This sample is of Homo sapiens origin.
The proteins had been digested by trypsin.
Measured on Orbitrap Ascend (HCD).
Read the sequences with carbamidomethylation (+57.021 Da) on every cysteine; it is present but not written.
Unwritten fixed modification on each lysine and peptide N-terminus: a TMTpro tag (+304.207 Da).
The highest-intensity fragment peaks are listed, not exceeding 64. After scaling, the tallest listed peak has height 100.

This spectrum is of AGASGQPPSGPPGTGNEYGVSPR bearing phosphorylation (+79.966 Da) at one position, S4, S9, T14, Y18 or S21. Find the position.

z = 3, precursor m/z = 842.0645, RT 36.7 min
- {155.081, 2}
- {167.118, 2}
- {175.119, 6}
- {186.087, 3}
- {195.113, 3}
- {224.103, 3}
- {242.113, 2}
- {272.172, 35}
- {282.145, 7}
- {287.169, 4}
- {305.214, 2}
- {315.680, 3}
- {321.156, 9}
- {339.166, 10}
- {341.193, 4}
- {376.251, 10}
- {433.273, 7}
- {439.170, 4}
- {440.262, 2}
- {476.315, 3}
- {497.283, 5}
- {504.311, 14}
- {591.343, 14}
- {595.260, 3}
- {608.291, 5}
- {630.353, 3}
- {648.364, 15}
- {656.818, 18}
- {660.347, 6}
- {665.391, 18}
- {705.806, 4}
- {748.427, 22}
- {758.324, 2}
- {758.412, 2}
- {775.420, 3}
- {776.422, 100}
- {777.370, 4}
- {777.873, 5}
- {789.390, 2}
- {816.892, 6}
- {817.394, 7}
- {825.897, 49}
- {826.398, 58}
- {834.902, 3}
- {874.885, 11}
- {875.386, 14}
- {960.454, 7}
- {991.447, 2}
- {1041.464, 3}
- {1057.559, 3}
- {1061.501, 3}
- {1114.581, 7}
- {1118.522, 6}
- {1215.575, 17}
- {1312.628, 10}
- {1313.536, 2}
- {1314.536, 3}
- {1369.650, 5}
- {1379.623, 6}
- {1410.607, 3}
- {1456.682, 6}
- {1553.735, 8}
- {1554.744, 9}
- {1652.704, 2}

The location is S21: AGASGQPPSGPPGTGNEYGVS(+79.97)PR. There is a fit between y3 at 439.170 and y5 at 595.260 and S21, and none between y3 at 439.170 and y5 at 595.260 and Y18. Fits S21, not T14: y3 at 439.170, y5 at 595.260 and y6 at 758.324. Ion(s) y3 at 439.170, y13++ at 705.806 and b10 at 1114.581: match for S21, no match for S9.

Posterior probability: 0.99
Matched peaks: 776.422: b6, 826.398: y17-H3PO4++ iso1, 825.897: y17-H3PO4++, 272.172: y2, 748.427: a6, 656.818: y13-H3PO4++, 1215.575: y12-H3PO4, 648.364: b5, 875.386: y17++ iso1, 591.343: b4, 504.311: b3, 874.885: y17++, 339.166: internal PPSG, 376.251: b1, 1312.628: y13-H3PO4, 1554.744: y16-H3PO4 iso1, 1553.735: y16-H3PO4, 282.145: internal PPS, 433.273: b2, 960.454: y9-H3PO4, 1114.581: b10, 660.347: y6-H3PO4, 1118.522: y11-H3PO4, 175.119: y1, 1456.682: y15-H3PO4, 1369.650: y14-H3PO4, 497.283: y5-H3PO4, 608.291: y12-H3PO4++, 777.873: y16-H3PO4++ iso1, 341.193: y3-H3PO4, 705.806: y13++, 777.370: y16-H3PO4++, 439.170: y3, 224.103: internal PSG-H2O, 195.113: internal PP, 630.353: b5-H2O, 1061.501: y10-H3PO4, 1057.559: b9, 476.315: a3, 595.260: y5, 1410.607: y13, 186.087: internal GQ, 167.118: internal PP-CO, 758.324: y6, 155.081: internal GP, 789.390: y7-H3PO4, 305.214: intact tag, 758.412: b6-H2O, 242.113: internal PSG, 440.262: y4-H3PO4